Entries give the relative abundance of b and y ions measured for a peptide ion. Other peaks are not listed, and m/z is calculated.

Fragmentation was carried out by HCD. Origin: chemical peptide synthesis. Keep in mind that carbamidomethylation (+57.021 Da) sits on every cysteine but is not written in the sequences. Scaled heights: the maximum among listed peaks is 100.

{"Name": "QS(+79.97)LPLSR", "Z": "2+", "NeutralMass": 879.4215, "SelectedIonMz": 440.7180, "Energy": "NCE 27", "productMz": [175.12,236.65,262.15,296.06,375.24,409.15,472.29,585.37,752.37], "int": [6,95,18,4,16,1,100,11,2], "assignment": ["y1","y4 2+","y2","b2","y3","b3","y4","y5","y6"]}

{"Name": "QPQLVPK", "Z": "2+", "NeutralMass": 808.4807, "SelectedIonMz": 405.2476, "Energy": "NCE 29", "productMz": [147.11,226.12,244.17,341.22,343.23,456.32,584.38,663.38], "int": [14,1,100,12,17,5,5,3], "assignment": ["y1","b2","y2","y6 2+","y3","y4","y5","b6"]}

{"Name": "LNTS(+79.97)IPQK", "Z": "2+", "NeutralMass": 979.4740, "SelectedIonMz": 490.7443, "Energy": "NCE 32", "productMz": [147.11,228.13,275.17,329.18,372.22,377.18,485.31,652.31,834.38,867.40], "int": [61,26,7,3,100,3,15,4,4,6], "assignment": ["y1","b2","y2","b3","y3","y6 2+","y4","y5","b7","y7"]}

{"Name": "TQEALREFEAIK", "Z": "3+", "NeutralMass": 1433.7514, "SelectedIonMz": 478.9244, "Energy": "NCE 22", "productMz": [147.11,230.11,359.16,446.75,503.29,538.81,588.29,603.33,667.36], "int": [3,20,2,2,2,12,1,100,16], "assignment": ["y1","b2","b3","y7 2+","y8 2+","y9 2+","b10 2+","y10 2+","y11 2+"]}

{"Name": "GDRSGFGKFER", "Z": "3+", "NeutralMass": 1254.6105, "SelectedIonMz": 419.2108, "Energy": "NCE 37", "productMz": [173.06,175.12,226.12,304.16,329.16,403.20,416.19,451.23,473.21,579.32,620.28,636.35,677.30,783.41,805.40,840.44], "int": [3,93,10,31,8,7,18,100,13,13,9,30,24,6,9,11], "assignment": ["b2","y1","y3 2+","y2","b3","b8 2+","b4","y3","b5","y4","b6","y5","b7","y6","b8","y7"]}

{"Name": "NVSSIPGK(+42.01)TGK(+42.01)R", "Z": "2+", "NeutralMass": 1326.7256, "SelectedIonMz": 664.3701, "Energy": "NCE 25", "productMz": [214.12,301.15,388.18,402.25,414.24,470.78,501.27,503.29,557.81,730.42,827.47,940.56,1027.59,1114.62], "int": [16,4,5,1,12,2,5,3,3,2,100,4,6,16], "assignment": ["b2","b3","b4","y3","y7 2+","y8 2+","b5","y4","y10 2+","y6","y7","y8","y9","y10"]}